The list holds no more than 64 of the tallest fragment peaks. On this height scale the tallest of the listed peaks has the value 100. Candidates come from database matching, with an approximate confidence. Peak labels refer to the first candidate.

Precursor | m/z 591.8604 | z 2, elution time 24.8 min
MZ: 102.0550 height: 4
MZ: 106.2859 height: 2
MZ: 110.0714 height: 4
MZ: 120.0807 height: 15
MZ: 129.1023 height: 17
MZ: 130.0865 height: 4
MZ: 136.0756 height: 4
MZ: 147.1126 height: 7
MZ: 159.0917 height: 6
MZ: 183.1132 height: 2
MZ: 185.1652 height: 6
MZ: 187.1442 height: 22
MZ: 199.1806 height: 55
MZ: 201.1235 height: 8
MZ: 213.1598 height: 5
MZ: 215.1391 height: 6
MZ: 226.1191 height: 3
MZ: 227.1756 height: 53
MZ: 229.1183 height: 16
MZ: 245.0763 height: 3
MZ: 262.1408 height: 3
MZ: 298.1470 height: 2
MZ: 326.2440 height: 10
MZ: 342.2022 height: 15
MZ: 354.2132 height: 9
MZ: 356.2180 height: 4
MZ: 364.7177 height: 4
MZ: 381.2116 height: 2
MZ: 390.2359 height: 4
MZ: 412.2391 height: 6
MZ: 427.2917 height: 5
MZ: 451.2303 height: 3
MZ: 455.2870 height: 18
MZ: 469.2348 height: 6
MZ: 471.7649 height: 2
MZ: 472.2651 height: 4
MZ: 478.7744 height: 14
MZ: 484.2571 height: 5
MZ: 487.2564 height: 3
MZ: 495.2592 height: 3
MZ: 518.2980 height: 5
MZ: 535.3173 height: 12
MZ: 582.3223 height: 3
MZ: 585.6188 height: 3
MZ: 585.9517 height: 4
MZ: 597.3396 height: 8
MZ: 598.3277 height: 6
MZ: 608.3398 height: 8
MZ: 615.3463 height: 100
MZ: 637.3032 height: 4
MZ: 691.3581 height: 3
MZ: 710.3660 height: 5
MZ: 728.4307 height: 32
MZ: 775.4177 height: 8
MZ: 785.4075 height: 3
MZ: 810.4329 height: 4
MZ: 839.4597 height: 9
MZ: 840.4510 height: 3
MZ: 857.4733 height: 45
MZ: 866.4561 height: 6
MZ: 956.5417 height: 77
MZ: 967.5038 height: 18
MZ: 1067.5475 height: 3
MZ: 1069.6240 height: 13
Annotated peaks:
- y1, 147.1126
- y2, 262.1408
- y3, 390.2359
- y5, 518.2980
- y6, 615.3463
- y7, 728.4307
- y7++, 364.7177
- y8, 857.4733
- y9, 956.5417
- y9++, 478.7744
- y10, 1069.6240
- y10++, 535.3173
- b2, 227.1756
- b3, 326.2440
- b4, 455.2870
- y1-H2O, 129.1023
- y1-NH3, 130.0865
- y6-H2O, 597.3396
- y8-H2O, 839.4597
- y8-NH3, 840.4510
- a2, 199.1806
- a4, 427.2917
- internal-LV-CO, 185.1652
- internal-VE-CO, 201.1235
- internal-LV, 213.1598
- internal-PGA, 226.1191
- internal-VE, 229.1183
- internal-LVE, 342.2022
- internal-PGAK, 354.2132
- E immonium, 102.0550
Top hit: ILVELPGAKDK (99%)
Modified residues: none
Precursor error: +3.6 ppm
Matched intensity: 76%
Measured neutral mass: 1181.706 Da

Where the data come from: Species in the dataset: Cellulophaga lytica and Pseudosulfitobacter pseudonitzschiae. The sample: material: cells from agar colonies; medium: RMAR agar (1.2% agar). The peptides come from proteins digested with trypsin. Setup: Orbitrap Exploris 480, HCD.